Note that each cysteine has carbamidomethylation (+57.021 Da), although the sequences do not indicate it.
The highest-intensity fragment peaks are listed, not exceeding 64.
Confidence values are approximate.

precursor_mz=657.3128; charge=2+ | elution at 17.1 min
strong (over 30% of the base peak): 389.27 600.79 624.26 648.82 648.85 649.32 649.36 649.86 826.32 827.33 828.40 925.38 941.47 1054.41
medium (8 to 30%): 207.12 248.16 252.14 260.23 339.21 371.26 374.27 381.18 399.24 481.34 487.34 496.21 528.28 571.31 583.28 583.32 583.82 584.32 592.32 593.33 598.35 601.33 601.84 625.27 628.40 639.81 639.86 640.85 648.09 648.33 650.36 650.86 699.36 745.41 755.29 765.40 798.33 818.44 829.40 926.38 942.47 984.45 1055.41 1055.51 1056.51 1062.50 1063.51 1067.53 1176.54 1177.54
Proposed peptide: HNEDQMAVEKL
Posterior probability: 0.99
Precursor error: +2.2 ppm
From protein: Transaldolase (TALDO1, P37837)
Position in protein: 298-308
Matched peaks:
252.14: b2
260.23: y2
371.26: y3-H2O
381.18: b3
389.27: y3
496.21: b4
624.26: b5
625.27: b5 isotope
648.33: precursor-H2O++
755.29: b6
798.33: a7
818.44: y7
826.32: b7
827.33: b7 isotope
925.38: b8
926.38: b8 isotope
1054.41: b9
1055.41: b9 isotope
1062.50: y9
1176.54: y10
1177.54: y10 isotope

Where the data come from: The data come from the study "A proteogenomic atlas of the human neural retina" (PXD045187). The sample was prepared from Homo sapiens. Conditions of this sample: material: neural retina; clinical group: healthy (no visual impairment). Digestion of the proteins employed chymotrypsin. The data come from timsTOF Pro 2. Low-resolution MS/MS; allow 0.5 m/z on fragment masses.